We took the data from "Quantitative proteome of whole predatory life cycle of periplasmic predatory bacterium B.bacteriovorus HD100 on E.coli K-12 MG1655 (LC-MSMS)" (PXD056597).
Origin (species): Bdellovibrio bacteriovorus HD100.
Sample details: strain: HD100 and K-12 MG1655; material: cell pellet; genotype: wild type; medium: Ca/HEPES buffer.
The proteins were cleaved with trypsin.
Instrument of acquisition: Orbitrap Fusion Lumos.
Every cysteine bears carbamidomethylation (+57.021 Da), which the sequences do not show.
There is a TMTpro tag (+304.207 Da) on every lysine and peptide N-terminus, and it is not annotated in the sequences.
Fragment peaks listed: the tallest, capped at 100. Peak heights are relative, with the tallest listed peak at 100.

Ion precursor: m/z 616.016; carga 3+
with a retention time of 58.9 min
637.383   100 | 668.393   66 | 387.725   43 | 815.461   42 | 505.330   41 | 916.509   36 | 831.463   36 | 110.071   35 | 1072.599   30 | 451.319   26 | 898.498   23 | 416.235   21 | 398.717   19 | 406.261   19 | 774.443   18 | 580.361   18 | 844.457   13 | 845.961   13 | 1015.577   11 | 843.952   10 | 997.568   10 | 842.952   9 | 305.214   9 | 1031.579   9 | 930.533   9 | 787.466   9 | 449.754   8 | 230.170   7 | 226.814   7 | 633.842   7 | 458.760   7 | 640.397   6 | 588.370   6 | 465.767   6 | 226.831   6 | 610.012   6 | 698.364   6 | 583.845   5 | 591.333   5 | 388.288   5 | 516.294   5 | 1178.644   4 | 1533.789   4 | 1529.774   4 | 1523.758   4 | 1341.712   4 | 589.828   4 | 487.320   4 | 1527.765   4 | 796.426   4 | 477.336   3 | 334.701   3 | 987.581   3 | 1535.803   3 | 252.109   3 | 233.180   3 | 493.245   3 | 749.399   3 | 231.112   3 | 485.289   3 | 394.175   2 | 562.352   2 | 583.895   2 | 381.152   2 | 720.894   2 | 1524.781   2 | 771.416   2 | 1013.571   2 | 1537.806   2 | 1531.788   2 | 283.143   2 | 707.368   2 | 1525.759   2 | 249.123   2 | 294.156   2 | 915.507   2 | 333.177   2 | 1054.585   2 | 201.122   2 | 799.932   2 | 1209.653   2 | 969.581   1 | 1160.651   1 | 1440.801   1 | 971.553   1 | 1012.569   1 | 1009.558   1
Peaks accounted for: [(451.319, "y1 +K"), (580.361, "y2 +E"), (637.383, "y3 +G"), (774.443, "y4 +H"), (387.725, "y4^2"), (831.463, "y5 +G"), (416.235, "y5^2"), (930.533, "y6 +V"), (465.767, "y6^2"), (1031.579, "y7 +T"), (516.294, "y7^2"), (1178.644, "y8 +F"), (589.828, "y8^2"), (1341.712, "y9 +Y"), (720.894, "y10^2 +V"), (406.261, "b1 +T"), (505.330, "b2 +V"), (668.393, "b3 +Y"), (815.461, "b4 +F"), (916.509, "b5 +T"), (1015.577, "b6 +V"), (1072.599, "b7 +G"), (1209.653, "b8 +H"), (633.842, "b9^2 +G"), (698.364, "b10^2 +E"), (562.352, "y2-18"), (1013.571, "y7-18"), (487.320, "b2-18"), (898.498, "b5-18"), (997.568, "b6-18"), (1054.585, "b7-18"), (477.336, "a2"), (640.397, "a3"), (787.466, "a4"), (987.581, "a6"), (610.012, "p-18^3"), (201.122, "int. TV"), (231.112, "int. FT-18"), (249.123, "int. FT"), (252.109, "int. GHG"), (294.156, "int. VGH"), (381.152, "int. GHGE"), (110.071, "imm. H"), (305.214, "tag ion")]
Call: TVYFTVGHGEK
ID confidence: high
PTMs: only the fixed ones; Theoretical neutral mass: 1845.0282 Da; Cleavages seen: 10 of 10; Protein: ABC-type transport system involved in gliding motility (gldG, Q6MP41); Measured neutral mass: 1845.026 Da; Residues whose order the peaks leave open: none